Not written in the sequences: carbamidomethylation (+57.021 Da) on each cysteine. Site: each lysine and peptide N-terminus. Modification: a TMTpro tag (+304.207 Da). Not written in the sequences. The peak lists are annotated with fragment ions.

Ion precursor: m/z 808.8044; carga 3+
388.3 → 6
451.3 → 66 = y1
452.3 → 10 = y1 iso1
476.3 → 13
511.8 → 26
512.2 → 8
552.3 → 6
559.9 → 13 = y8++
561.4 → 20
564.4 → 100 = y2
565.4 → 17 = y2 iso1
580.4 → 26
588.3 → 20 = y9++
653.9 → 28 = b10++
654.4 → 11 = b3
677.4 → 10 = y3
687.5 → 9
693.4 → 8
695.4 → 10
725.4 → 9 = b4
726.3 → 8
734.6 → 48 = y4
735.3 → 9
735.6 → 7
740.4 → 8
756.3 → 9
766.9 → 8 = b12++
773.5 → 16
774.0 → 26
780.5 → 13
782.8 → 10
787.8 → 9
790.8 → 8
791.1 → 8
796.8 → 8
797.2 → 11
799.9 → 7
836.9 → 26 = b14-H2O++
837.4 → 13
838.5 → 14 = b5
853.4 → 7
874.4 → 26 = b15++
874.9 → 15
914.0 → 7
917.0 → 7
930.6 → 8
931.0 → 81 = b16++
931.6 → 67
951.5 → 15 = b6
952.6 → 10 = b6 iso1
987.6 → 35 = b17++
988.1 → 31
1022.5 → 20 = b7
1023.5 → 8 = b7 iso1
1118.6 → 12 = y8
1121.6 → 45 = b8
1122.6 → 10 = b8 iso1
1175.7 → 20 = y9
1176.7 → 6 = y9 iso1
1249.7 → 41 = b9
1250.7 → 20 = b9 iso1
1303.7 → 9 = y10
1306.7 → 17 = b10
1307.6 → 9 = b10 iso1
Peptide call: DAYALLAVQGPESAGILK (prob. 99%)
Modifications: only the fixed ones | Formula: C98[13C]14H184N22[15N]4O32 | Theoretical neutral mass: 2423.3921 Da | Precursor mass error: -0.3 ppm | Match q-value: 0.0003 | Protein's organism: Streptomyces formicae | Precursor neutral mass: 2423.391 Da | Order not fixed by the main ion series: D1-Y3, P11-E12, S13-A14

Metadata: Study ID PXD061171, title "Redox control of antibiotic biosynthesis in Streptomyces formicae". Sample from Streptomyces formicae. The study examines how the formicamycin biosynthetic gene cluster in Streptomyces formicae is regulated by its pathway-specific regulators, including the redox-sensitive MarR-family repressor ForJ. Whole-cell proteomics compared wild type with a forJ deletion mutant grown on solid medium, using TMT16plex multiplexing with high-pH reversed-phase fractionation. Sample details: material: whole-cell biomass; medium: SFM agar; time: 5 days growth. The proteins had been digested by trypsin. Run on Orbitrap Eclipse, fragmented with CID. Fragment m/z values are accurate only to about 0.5.